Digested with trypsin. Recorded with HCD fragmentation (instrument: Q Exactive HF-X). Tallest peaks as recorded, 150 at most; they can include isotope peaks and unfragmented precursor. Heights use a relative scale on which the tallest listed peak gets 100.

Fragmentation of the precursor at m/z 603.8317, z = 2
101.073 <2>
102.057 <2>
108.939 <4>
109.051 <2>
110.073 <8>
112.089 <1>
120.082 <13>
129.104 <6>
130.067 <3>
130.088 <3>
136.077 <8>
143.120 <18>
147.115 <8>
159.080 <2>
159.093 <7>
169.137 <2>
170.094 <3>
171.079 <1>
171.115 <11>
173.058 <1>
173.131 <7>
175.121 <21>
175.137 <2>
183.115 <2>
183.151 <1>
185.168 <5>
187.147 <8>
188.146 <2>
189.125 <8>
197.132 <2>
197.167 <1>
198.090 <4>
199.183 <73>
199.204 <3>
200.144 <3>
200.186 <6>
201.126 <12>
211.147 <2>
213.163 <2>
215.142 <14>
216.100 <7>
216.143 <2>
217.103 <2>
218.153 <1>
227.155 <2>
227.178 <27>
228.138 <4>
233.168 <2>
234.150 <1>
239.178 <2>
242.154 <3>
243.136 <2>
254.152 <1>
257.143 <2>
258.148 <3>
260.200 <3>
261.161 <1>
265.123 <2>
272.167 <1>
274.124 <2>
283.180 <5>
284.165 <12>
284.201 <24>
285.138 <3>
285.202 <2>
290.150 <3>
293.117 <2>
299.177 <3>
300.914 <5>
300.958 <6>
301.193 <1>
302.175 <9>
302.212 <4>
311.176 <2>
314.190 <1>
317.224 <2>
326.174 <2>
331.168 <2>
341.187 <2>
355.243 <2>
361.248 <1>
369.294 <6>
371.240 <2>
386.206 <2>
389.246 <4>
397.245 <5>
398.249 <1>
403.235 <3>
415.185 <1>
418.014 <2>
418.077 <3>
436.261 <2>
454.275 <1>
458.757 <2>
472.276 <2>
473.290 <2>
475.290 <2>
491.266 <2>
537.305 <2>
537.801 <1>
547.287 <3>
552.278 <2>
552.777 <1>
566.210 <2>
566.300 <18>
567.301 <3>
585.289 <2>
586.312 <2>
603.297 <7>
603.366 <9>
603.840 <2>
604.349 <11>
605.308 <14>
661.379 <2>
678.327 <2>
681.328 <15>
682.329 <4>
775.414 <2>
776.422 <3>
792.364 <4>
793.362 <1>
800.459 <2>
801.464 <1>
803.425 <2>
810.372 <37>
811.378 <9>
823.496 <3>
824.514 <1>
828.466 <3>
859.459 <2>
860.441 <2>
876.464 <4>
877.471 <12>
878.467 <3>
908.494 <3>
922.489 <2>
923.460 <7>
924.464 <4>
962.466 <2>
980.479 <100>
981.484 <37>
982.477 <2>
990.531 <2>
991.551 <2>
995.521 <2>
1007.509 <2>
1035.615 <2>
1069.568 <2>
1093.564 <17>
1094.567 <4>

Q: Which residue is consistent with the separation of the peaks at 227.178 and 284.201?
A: Delta = 57.023; match: glycine (G) (residue mass 57.021).

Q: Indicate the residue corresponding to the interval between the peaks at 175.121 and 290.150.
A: The match is aspartate (D): gap 115.029, residue mass 115.027.

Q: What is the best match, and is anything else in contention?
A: ILGIEDYLDR
Match confidence: 99%

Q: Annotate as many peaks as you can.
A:
imm(E): 102.057
imm(R-NH3): 112.089
imm(Y): 136.077
internal LG-CO: 143.120
internal LG: 171.115
y1: 175.121
a2: 199.183
a2 13C: 200.186
internal IE-CO: 215.142
internal IE-CO 13C: 216.143
b2: 227.178
internal IE: 243.136
b3: 284.201
b3 13C: 285.202
y2: 290.150
y3-NH3: 386.206
y3: 403.235
internal GIED: 415.185
y9²⁺: 547.287
y4: 566.300
y4 13C: 567.301
y5: 681.328
y5 13C: 682.329
y6-H2O: 792.364
y6-H2O 13C: 793.362
y6: 810.372
y6 13C: 811.378
y7: 923.460
y7 13C: 924.464
y8-H2O: 962.466
y8: 980.479
y8 13C: 981.484
y9: 1093.564
y9 13C: 1094.567

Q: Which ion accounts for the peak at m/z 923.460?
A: m/z 923.460: y7, the last 7 residues (IEDYLDR), charge 1+.

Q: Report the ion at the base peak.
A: mz=980.479; ion=y8; description=the last 8 residues (GIEDYLDR), charge 1+

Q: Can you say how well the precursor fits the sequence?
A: The theoretical m/z is 603.8219, which gives an error of +16.3 ppm.